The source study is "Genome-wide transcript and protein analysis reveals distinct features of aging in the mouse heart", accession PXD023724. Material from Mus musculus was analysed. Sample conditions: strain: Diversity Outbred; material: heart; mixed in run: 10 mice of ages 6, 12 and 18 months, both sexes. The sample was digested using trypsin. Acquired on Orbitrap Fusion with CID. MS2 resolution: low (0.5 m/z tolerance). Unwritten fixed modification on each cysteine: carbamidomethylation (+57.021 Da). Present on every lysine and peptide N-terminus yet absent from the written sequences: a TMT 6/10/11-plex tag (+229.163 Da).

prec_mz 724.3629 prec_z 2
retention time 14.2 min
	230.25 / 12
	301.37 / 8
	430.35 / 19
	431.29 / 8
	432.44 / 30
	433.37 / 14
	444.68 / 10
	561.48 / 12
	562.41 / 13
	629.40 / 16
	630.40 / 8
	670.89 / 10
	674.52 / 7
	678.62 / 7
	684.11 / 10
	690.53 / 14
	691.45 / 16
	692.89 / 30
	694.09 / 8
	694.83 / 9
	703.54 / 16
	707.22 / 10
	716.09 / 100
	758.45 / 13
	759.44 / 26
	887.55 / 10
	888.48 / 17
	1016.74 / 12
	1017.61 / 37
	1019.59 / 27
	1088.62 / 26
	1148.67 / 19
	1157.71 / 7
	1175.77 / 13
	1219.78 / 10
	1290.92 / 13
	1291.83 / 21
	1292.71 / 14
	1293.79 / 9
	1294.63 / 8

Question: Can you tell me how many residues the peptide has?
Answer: Its length is 11 residues.

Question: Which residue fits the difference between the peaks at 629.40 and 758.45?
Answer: Subtraction gives 129.05, which matches the residue mass of glutamate (E) (129.04).

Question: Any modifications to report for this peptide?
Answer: No modification to report.

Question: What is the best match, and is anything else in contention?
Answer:
1. AEAQEEEASVR - 99%

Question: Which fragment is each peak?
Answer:
432.44  y4+
430.35  b2+
629.40  b4+
690.53  y6+
758.45  b5+
561.48  y5+
1016.74  b7+
887.55  b6+
301.37  b1+
630.40  b4+ 13C
431.29  b2+ 13C
1157.71  b9-NH3+

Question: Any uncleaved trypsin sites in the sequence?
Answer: None present.